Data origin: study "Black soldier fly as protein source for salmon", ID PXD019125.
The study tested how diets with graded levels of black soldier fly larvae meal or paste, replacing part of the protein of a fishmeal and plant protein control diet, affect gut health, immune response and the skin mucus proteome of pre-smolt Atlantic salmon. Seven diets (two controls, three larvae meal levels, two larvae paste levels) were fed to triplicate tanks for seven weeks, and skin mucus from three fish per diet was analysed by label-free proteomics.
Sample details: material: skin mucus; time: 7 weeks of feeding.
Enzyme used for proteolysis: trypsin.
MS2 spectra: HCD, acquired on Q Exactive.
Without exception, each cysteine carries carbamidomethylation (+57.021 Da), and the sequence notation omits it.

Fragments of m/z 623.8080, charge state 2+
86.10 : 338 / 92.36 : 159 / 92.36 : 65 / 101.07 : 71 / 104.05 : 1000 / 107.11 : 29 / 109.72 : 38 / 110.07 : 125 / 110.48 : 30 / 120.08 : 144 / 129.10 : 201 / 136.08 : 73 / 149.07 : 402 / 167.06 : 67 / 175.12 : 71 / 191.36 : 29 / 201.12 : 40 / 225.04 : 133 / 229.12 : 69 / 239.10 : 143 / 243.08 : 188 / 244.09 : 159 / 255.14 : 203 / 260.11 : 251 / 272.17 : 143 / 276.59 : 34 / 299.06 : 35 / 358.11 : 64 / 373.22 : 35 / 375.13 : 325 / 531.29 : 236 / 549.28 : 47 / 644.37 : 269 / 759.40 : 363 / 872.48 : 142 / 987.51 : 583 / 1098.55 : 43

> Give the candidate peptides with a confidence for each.
1) MQDIDLSATPR - high

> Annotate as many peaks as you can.
175.12: y1
272.17: y2
373.22: y3
531.29: y5
644.37: y6
759.40: y7
872.48: y8
987.51: y9
260.11: b2
375.13: b3
255.14: y2-NH3
1098.55: y10-NH3
549.28: y10-H2O 2+
243.08: b2-NH3
358.11: b3-NH3
201.12: int(LS)
229.12: int(DI)
244.09: int(QD)
86.10: L/I immonium
101.07: Q immonium
104.05: M immonium

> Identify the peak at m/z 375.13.
It is b3 at m/z 375.13: the first 3 residues (MQD), charge 1+.

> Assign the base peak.
The peak at m/z 104.05 is M immonium: the immonium ion of methionine.